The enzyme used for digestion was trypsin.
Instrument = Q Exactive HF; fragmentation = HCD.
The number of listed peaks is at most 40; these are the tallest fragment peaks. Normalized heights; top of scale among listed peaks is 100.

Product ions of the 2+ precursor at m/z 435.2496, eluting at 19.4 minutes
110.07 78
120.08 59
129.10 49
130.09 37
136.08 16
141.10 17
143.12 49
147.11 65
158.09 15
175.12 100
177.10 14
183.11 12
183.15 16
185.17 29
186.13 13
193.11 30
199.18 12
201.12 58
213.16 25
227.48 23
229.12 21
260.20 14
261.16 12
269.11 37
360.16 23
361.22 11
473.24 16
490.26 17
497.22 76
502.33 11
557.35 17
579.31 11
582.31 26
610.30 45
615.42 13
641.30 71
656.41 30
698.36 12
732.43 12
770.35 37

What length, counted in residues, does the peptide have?
Its length is 7 residues.

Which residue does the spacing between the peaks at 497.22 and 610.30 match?
gap=113.08; residue=leucine or isoleucine (L/I); residue mass=113.08

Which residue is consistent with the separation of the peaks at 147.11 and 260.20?
A difference of 113.09 is observed; it matches leucine or isoleucine (L/I), residue mass 113.08.

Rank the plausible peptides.
- HMLDLIK (0.98)

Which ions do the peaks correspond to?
[(110.07, "Imm-H"), (497.22, "b4"), (147.11, "y1"), (129.10, "y1-H2O"), (610.30, "b5"), (130.09, "y1-NH3"), (269.11, "b2"), (582.31, "a5"), (360.16, "internal-MLD"), (473.24, "internal-MLDL"), (260.20, "y2"), (732.43, "y6")]

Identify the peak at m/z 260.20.
At m/z 260.20: y2, corresponding to the last 2 residues (IK), charge 1+.

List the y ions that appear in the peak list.
y1, y2 and y6.

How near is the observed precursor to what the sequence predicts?
The expected m/z is 435.2493, making the error +0.7 ppm.

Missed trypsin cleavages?
No missed sites.